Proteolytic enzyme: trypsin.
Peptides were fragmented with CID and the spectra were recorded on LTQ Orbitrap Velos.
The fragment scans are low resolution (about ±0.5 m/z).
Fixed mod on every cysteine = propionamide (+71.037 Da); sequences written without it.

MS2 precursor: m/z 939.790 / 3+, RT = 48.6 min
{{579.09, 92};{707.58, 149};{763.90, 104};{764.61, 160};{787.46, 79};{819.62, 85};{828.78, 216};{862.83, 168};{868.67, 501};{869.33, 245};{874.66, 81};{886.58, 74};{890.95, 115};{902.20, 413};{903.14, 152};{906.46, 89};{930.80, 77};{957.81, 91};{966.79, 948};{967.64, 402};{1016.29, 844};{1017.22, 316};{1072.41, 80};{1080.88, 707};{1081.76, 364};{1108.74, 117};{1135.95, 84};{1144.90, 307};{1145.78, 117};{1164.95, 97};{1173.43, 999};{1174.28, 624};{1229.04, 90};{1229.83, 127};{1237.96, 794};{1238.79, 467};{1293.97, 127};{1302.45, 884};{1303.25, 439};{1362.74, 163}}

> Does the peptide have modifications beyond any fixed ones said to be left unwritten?
None.

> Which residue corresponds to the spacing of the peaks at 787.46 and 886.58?
A gap of 99.12 fits valine (V), residue mass 99.07.

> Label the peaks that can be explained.
874.66  y8
579.09  y11++
707.58  y13++
763.90  y14++
828.78  y15++
902.20  y16++
966.79  y17++
1016.29  y18++
1080.88  y19++
1144.90  y20++
1173.43  y21++
1237.96  y22++
1302.45  y23++
868.67  y23+++
906.46  y24+++
787.46  b7
886.58  b8
1164.95  b21++
1072.41  y19-NH3++
869.33  b8-NH3
819.62  y15-H2O++ or y22-H2O+++

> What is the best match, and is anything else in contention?
#1 TLEEGQEVEFEIEQGPKGEQATNVR	secure, 99%

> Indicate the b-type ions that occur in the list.
b7, b8 and b21.

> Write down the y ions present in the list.
y8, y11, y13, y14, y15, y16, y17, y18, y19, y20, y21, y22, y23 and y24.

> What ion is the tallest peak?
That peak, m/z 1173.43, is y21++: the last 21 residues (GQEVEFEIEQGPKGEQATNVR), charge 2+.

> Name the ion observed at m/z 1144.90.
m/z 1144.90 is due to y20++, that is, the last 20 residues (QEVEFEIEQGPKGEQATNVR), charge 2+.